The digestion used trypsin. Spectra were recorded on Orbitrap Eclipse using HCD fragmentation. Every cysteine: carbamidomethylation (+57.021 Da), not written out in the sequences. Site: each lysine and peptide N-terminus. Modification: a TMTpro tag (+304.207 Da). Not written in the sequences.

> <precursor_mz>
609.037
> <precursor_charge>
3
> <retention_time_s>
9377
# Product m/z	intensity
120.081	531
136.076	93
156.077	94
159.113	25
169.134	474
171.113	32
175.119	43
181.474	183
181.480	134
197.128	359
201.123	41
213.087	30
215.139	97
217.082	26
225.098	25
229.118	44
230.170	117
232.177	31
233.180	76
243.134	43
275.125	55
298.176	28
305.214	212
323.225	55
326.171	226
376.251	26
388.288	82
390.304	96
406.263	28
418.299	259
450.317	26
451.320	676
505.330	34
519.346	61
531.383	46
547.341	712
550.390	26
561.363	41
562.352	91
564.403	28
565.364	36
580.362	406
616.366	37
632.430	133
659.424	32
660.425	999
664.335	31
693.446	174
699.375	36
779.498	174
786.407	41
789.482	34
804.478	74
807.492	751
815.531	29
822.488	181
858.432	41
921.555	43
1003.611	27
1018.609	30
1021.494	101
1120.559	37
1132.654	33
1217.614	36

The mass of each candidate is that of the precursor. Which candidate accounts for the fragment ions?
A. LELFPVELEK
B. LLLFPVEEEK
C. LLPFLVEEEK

Option A.

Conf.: 99%
Explained peaks: Imm-F at 120.081; int(PV-CO) at 169.134; int(PV) at 197.128; int(VE-CO) at 201.123; int(EL-CO) at 215.139; int(VE) at 229.118; int(EL) at 243.134; tag ion at 305.214; int(PVE) at 326.171; a1+ at 390.304; b1+ at 418.299; y1+ at 451.320; a2+ at 519.346; b2+ at 547.341; y2-H2O+ at 562.352; y2+ at 580.362; a3+ at 632.430; b3+ at 660.425; y3+ at 693.446; a4+ at 779.498; b4-H2O+ at 789.482; y4-H2O+ at 804.478; b4+ at 807.492; y4+ at 822.488; y5+ at 921.555; b6+ at 1003.611; y6+ at 1018.609; b7+ at 1132.654